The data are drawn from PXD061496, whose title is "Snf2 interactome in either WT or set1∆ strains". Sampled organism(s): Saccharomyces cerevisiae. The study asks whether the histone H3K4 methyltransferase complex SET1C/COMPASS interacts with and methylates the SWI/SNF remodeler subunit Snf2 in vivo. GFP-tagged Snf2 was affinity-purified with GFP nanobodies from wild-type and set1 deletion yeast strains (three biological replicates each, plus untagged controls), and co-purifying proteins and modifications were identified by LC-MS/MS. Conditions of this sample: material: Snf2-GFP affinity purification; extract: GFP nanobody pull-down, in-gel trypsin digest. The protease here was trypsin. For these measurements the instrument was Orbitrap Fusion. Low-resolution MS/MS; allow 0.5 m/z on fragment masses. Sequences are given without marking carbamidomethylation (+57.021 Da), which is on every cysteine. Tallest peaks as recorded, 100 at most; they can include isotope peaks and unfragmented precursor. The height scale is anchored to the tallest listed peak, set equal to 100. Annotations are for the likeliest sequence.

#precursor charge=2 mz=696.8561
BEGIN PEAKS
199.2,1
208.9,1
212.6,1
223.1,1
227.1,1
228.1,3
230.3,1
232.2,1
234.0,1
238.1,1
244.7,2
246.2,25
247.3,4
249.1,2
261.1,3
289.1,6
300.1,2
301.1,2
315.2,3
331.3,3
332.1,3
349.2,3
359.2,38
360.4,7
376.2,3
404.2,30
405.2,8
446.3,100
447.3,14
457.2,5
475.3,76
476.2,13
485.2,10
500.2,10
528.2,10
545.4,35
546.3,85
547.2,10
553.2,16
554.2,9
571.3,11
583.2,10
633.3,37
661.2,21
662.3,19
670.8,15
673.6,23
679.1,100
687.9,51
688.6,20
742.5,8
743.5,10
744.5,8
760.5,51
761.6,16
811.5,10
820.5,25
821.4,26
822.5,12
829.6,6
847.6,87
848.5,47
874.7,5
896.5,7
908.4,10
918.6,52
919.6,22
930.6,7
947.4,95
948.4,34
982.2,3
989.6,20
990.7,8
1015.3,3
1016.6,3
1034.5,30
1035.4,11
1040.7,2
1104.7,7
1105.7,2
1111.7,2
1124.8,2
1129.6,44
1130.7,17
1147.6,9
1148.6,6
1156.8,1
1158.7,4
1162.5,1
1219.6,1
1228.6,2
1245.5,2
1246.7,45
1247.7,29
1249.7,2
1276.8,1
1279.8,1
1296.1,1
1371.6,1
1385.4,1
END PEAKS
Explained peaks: {"246.2": "y2 +VK", "359.2": "y3 +I", "446.3": "y4 +S", "545.4": "y5 +V", "673.6": "y6 +Q", "760.5": "y7 +S", "847.6": "y8 +S", "918.6": "y9 +A", "989.6": "y10 +A", "1104.7": "y11 +D", "289.1": "b2 +(fo)-M(ox)L", "404.2": "b3 +D", "475.3": "b4 +A", "546.3": "b5 +A", "633.3": "b6 +S", "947.4": "b9 +SQV", "1034.5": "b10 +S", "1147.6": "b11 +I", "1246.7": "b12 +V", "742.5": "y7-18", "743.5": "y7-17", "829.6": "y8-18", "457.2": "b4-18", "528.2": "b5-18", "1016.6": "b10-18", "1129.6": "b11-18", "261.1": "a2", "376.2": "a3", "820.5": "a8", "687.9": "precursor-18^2", "405.2": "b3 isotope", "476.2": "b4 isotope", "547.2": "b5 isotope", "761.6": "y7 isotope", "848.5": "y8 isotope", "919.6": "y9 isotope", "948.4": "b9 isotope", "990.7": "y10 isotope", "1035.4": "b10 isotope", "1105.7": "y11 isotope", "1130.7": "b11-18 isotope", "1148.6": "b11 isotope", "1247.7": "b12 isotope"}
Interpretation: (fo)-M(ox)LDAASSQVSIVK
Chance of being right: 0.85
Alternative assignments: none in contention
Modified residues: formylation on the N-terminus and oxidation on M1 | Calculated monoisotopic mass: 1391.6966 Da | Mass error: +0.7 ppm | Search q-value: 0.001 | Protein match: Transcription regulatory protein SNF12 (SNF12, P53628) | Protein positions: 368-380 | Observed mass: 1391.698 Da | Residues the ladder does not order: M1-L2